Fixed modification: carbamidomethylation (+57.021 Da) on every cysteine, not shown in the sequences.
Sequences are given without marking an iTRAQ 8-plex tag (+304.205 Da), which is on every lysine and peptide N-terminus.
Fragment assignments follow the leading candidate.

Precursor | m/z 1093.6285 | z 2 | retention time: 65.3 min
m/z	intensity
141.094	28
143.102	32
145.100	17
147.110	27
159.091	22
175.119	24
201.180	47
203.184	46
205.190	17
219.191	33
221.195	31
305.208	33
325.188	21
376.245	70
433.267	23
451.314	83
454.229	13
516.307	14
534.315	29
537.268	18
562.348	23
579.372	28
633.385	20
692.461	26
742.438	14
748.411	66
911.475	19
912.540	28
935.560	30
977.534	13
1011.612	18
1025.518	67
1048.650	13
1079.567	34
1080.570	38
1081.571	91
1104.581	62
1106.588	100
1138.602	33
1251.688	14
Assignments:
y1 +K: 451.314
y2 +Q: 579.372
y3 +L: 692.461
y5 +GW: 935.560
y6 +I: 1048.650
b1 +A: 376.245
b2 +G: 433.267
b3 +T: 534.315
b4 +V: 633.385
b5 +D: 748.411
b6 +Y: 911.475
b7 +N: 1025.518
b8 +I: 1138.602
b9 +I: 1251.688
y2-NH3: 562.348
b3-H2O: 516.307
immonium W: 159.091
Assignment: AGTVDYNIIGWLQK 0.99
Chemical formula: C87[13C]14H160N24[15N]2O27 | Error: +3.1 ppm | Bond coverage: 12 of 13 | Peptide ends: one end was not made by the enzyme

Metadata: The origin of the sample is Sus scrofa domesticus. Recorded for this sample: run type: fraction series; strain: Duroc x Landrace x Large White crossbred; material: longissimus dorsi skeletal muscle; multiplexed diets: control (1.31% lysine), lysine deficiency (0.83% lysine), lysine rescue, pooled reference; fraction: 10. Peptides were produced with trypsin as the protease. Instrument: Orbitrap Fusion; fragmentation: HCD.